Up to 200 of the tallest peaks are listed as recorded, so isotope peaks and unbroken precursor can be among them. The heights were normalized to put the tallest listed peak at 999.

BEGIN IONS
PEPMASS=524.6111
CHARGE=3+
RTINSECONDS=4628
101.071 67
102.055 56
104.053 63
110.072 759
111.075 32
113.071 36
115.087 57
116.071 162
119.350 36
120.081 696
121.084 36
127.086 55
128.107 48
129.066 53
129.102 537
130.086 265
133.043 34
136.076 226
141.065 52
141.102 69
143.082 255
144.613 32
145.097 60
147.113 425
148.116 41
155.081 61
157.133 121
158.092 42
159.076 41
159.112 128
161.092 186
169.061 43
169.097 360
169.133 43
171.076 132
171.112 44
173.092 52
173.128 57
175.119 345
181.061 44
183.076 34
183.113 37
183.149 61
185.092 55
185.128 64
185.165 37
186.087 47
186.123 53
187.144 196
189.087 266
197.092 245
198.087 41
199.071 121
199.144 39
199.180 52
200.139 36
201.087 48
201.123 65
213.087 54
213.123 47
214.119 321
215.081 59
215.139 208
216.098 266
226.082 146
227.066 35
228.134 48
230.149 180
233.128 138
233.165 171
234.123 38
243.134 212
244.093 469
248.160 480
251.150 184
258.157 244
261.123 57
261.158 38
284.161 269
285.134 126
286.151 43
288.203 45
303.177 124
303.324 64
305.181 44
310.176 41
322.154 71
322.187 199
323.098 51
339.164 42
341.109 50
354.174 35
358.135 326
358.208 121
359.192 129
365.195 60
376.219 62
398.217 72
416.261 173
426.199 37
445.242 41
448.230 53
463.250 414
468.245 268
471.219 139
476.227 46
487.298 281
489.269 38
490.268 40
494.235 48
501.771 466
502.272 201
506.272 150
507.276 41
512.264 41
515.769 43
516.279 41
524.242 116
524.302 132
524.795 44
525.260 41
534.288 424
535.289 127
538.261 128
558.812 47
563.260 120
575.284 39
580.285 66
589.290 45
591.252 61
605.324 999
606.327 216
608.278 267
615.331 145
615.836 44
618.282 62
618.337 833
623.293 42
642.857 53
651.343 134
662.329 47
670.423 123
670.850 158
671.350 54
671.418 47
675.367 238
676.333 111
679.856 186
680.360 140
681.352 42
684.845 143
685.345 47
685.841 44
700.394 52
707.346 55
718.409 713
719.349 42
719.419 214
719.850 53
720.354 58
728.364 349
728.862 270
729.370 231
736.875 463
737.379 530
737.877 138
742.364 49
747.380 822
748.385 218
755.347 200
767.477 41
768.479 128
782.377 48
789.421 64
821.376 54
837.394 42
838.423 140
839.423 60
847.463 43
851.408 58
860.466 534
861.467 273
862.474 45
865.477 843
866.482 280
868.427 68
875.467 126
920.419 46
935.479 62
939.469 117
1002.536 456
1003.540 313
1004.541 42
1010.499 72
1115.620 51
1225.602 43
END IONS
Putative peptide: VNENLHFLAASQTK, probability 99%
Molecular formula: C69H110N20O22 | Monoisotopic mass: 1570.8104 Da | Precursor error: +0.7 ppm | Share of listed intensity explained: 55% | Bond coverage: 13 of 13 | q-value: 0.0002 | Order not fixed by the main ion series: none
Annotated peaks:
- y(6), 605.324
- y(8), 865.477
- imm(H), 110.072
- y(7), 718.409
- imm(F), 120.081
- y(1)-H2O, 129.102
- y(13)²⁺ isotope, 737.379
- y(2), 248.160
- int(NE), 244.093
- y(9)²⁺, 501.771
- y(13)²⁺, 736.875
- y(9), 1002.536
- y(1), 147.113
- y(5), 534.288
- y(4), 463.250
- y(13)-NH3²⁺, 728.364
- int(NEN), 358.135
- b(2), 214.119
- y(9) isotope, 1003.540
- y(8) isotope, 866.482
- y(13)-NH3²⁺ isotope, 728.862
- int(SQ), 216.098
- y(1)-NH3, 130.086
- int(AA), 143.082
- b(2)-NH3, 197.092
- y(13)-NH3²⁺ 2nd isotope, 729.370
- y(6) isotope, 606.327
- y(7) isotope, 719.419
- y(9)²⁺ isotope, 502.272
- y(12)²⁺, 679.856
- int(LH), 251.150
- y(2)-H2O, 230.149
- int(FL-CO), 233.165
- y(2)-NH3²⁺, 116.071
- y(12)-H2O²⁺, 670.850
- int(NE-H2O), 226.082
- y(11)²⁺, 615.331
- y(12)²⁺ isotope, 680.360
- int(NENL), 471.219
- y(13)²⁺ 2nd isotope, 737.877
- y(3)-NH3, 359.192
- y(5) isotope, 535.289
- int(HF), 285.134
- int(LA-CO), 157.133
- y(3)-H2O, 358.208
- int(LHF), 398.217
- imm(Q), 101.071
- int(LA), 185.128
- y(3), 376.219
- int(NLH), 365.195
- int(AA-CO), 115.087
- imm(E), 102.055
- b(6), 707.346
- y(12)-H2O²⁺ isotope, 671.350
- a(2), 186.123
- y(7)-H2O, 700.394
- int(AS-H2O), 141.065
- y(10), 1115.620
- int(ENLH), 494.235
- int(NL), 228.134
- y(11)²⁺ isotope, 615.836
- y(8)-H2O, 847.463
- b(7)-NH3, 837.394
- y(9) 2nd isotope, 1004.541
- int(AS), 159.076
- y(5)-H2O, 516.279
- y(4)-H2O, 445.242
- int(NLHF), 512.264
- int(SQ-H2O), 198.087
- y(1) isotope, 148.116
- int(FL), 261.158
- imm(F) isotope, 121.084
- int(NL-CO), 200.139
- b(6)²⁺, 354.174
- imm(H) isotope, 111.075

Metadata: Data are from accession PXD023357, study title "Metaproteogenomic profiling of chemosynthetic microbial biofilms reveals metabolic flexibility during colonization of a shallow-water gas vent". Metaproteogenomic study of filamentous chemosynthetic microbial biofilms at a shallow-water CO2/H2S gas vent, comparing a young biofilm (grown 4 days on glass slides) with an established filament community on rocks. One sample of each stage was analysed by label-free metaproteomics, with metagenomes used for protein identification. Conditions of this sample: organism: microbial mat metagenome (Epsilon- and Gammaproteobacteria); material: filamentous microbial biofilm; setting: shallow-water marine gas vent, about 3 m depth; extract: total protein, Laemmli buffer and urea, in-gel trypsin digest; method: label-free nanoLC-MS/MS, C18, Q Exactive HF, data-dependent acquisition. Digested with trypsin.